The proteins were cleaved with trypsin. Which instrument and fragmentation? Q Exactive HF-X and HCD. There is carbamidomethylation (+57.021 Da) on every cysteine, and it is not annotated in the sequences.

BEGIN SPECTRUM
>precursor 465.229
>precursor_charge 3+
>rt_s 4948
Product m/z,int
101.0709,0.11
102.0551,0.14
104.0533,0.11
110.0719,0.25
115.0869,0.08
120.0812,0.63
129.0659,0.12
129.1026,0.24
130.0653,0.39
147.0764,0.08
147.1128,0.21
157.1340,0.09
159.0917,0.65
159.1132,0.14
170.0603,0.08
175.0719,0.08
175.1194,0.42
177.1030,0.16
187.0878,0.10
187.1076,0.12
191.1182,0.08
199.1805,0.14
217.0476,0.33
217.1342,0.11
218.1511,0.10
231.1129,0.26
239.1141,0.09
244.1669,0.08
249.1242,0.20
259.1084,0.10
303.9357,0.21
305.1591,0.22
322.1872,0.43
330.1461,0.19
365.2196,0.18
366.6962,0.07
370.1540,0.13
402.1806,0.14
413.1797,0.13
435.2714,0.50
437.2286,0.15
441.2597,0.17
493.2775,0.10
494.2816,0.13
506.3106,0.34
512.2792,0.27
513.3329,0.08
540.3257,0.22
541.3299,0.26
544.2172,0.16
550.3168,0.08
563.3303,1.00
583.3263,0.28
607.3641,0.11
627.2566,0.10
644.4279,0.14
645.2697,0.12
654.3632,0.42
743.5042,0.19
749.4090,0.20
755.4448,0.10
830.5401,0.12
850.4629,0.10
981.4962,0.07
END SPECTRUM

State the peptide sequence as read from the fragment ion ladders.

At charge 3+, a precursor m/z of 465.229 gives a neutral mass of 1392.665 Da.

y ions: C-terminus first, starting mass water plus a proton (19.018):
y1 175.1194: +156.1016 = R
y2 322.1872: +147.0678 = F
y3 435.2714: +113.0842 = L/I
y4 506.3106: +71.0392 = A
y5 563.3303: +57.0197 = G
y6 749.4090: +186.0787 = W
y7 850.4629: +101.0539 = T
y8 981.4962: +131.0333 = M
How far from the last y ion to MH+? 412.18 = an open gap

b series, read from the N-terminus, starting from a proton (1.007):
b2 175.0719: +174.0646 = possibly S + S
b4 413.1797: +238.1078 = a gap that may be H + T (this step gives no order)
b5 544.2172: +131.0375 = M
b6 645.2697: +101.0525 = T

What the steps support is [gap 174.0646][gap 238.1078]MTWGALFR; they leave the rest open. Each L may be isoleucine.

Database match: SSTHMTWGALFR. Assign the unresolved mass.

The gap of 174.0646 is SS, calculated 174.064.
The gap of 238.1078 is TH, calculated 238.107.
Total: 1392.661 Da calculated, 1392.665 Da from the precursor.

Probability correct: 99%
Peak assignments: GA-CO internal = 101.0709; imm. M = 104.0533; imm. H = 110.0719; imm. F = 120.0812; GA internal = 129.0659; a2 = 147.0764; imm. W = 159.0917; b2 = 175.0719; y1 = 175.1194; TH internal = 239.1141; y2-NH3 = 305.1591; y2 = 322.1872; y6-NH3²⁺ = 366.6962; THM internal = 370.1540; b4 = 413.1797; y3 = 435.2714; y4 = 506.3106; b5 = 544.2172; y5 = 563.3303; b6-H2O = 627.2566; b6 = 645.2697; y6 = 749.4090; y7 = 850.4629; y8 = 981.4962